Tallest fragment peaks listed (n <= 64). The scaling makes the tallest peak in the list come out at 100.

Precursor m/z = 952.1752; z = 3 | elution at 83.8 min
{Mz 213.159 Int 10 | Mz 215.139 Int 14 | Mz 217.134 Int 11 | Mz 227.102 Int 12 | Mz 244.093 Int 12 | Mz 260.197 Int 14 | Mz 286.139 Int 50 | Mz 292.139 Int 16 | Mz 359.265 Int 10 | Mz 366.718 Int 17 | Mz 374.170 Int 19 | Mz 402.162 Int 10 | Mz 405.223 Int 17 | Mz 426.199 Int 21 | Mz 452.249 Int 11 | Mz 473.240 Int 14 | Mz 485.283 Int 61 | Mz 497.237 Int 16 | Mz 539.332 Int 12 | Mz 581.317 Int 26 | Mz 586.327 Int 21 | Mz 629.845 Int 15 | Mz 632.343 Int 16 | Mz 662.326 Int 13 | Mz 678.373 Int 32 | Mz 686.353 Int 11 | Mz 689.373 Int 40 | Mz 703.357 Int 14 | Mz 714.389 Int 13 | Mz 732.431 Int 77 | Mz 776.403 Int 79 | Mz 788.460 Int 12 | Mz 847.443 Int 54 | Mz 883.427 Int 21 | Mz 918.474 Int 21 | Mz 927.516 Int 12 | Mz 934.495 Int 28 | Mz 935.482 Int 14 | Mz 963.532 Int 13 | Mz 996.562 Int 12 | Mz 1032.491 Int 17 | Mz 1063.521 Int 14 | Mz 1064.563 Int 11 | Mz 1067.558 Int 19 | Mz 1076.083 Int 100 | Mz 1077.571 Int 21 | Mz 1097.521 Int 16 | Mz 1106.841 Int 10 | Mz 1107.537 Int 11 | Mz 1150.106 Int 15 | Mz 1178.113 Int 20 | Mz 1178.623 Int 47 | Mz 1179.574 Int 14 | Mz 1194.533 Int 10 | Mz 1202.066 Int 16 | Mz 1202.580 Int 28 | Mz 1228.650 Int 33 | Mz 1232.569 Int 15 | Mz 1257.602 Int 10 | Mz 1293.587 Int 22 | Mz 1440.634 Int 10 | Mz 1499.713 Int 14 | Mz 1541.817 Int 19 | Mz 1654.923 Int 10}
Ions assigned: 788.460 -> y8 | 996.562 -> y10 | 1654.923 -> y16 | 927.516 -> y18^2+ | 1076.083 -> y21^2+ | 1178.113 -> y23^2+ | 1228.650 -> y24^2+ | 286.139 -> b3 | 1067.558 -> y21-NH3^2+ | 686.353 -> b7-H2O | 374.170 -> FPE internal | 426.199 -> PEAQ internal | 497.237 -> PEAQA internal | 1178.623 -> y23^2+ isotope
Peptide candidates:
- GVEITGFPEAQALGLEVFHAGTALKNGK (fairly confident)
PTMs: none; Calculated monoisotopic mass: 2853.5025 Da; Matched intensity: 27%; Observed mass: 2853.504 Da; Residues whose order the peaks leave open: G1-E3, G6-F7, P8-A10, Q11-A12, L13-F18, H19-A20, G21-K28

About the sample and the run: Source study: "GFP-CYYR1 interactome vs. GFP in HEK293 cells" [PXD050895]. Taxonomy: Homo sapiens. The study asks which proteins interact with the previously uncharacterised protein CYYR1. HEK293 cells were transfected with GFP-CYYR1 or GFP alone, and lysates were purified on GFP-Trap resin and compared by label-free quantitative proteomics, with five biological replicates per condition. Sample conditions: strain: HEK293; material: cell lysate; extract: GFP-Trap affinity pull-down. Protease for the digest: trypsin. Data were collected with HCD fragmentation on Q Exactive HF-X.